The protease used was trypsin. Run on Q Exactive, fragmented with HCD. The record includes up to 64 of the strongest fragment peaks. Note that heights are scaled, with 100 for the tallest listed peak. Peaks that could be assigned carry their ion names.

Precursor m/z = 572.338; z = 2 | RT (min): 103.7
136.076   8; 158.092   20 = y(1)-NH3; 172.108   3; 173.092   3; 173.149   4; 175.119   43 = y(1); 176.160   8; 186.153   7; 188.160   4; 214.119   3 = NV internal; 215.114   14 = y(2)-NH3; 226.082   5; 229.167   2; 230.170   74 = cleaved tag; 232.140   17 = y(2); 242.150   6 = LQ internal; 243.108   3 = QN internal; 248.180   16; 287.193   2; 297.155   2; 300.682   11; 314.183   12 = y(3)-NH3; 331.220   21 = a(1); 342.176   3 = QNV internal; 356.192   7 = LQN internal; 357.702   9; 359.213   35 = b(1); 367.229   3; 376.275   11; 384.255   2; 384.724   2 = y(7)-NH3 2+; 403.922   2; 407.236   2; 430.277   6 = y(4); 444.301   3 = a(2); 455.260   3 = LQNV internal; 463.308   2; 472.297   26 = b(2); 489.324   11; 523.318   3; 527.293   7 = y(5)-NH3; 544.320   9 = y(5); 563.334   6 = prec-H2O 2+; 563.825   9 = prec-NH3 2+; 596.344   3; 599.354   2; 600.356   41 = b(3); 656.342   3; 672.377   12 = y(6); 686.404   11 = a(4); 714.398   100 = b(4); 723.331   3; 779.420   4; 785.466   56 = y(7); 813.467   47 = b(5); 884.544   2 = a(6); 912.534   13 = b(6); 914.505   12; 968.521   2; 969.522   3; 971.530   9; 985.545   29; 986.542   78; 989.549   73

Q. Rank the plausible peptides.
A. [TMT6plex]-ELQNVVGR, probability 99%